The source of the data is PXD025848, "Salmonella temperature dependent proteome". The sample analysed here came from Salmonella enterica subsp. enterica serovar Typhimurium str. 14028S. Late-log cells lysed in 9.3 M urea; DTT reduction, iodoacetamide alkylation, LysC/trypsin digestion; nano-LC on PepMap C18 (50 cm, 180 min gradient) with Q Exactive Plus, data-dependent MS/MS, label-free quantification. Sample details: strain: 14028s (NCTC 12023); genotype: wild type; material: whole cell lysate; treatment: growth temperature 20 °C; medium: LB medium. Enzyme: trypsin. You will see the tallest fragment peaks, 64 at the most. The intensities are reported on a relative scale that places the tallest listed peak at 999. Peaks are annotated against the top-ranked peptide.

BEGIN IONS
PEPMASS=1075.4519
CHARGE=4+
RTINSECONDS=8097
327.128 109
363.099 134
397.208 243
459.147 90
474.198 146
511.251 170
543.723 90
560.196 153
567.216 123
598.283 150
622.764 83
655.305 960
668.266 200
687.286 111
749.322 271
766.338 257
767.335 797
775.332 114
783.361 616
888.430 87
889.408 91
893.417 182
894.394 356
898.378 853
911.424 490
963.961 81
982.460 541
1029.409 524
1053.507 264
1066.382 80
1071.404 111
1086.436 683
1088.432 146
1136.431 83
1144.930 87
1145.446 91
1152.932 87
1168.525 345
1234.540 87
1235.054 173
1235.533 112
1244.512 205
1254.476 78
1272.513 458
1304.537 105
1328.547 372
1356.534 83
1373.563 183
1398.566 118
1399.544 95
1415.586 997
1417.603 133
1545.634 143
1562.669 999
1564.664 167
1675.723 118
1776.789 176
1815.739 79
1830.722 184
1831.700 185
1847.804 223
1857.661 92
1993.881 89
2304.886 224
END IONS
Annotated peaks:
397.208 → y3 +YSK
511.251 → y4 +N
598.283 → y5 +S
655.305 → y6 +G
783.361 → y7 +Q
911.424 → y8 +Q
982.460 → y9 +A
1053.507 → y10 +A
1168.525 → y11 +D
1328.547 → y12 +C[Carbamidomethyl]
1415.586 → y13 +S
1562.669 → y14 +F
1675.723 → y15 +L
1776.789 → y16 +T
1847.804 → y17 +A
1234.540 → y22^2
567.216 → b5
668.266 → b6 +T
767.335 → b7 +V
898.378 → b8 +M
1029.409 → b9 +M
1086.436 → b10 +G
543.723 → b10^2
1272.513 → b11 +W
1373.563 → b12 +T
687.286 → b12^2
1831.700 → b17
2304.886 → b21
766.338 → y7-NH3
893.417 → y8-H2O
894.394 → y8-NH3
1398.566 → y13-NH3
749.322 → b7-H2O
1356.534 → b12-NH3
1244.512 → a11
327.128 → int PDN
363.099 → int SC[Carbamidomethyl]D
474.198 → int PDNF
Peptide call: DGEHQTVMMGWTGDNGDPDNFFATLFSC[Carbamidomethyl]DAAQQGSNYSK
Chance of being right: 99%
Not ruled out: none in contention
Chemical formula: C182H260N50O66S3 | Calculated monoisotopic mass: 4297.7688 Da | Precursor error: +2.3 ppm | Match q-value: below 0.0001 | Measured neutral mass: 4297.778 Da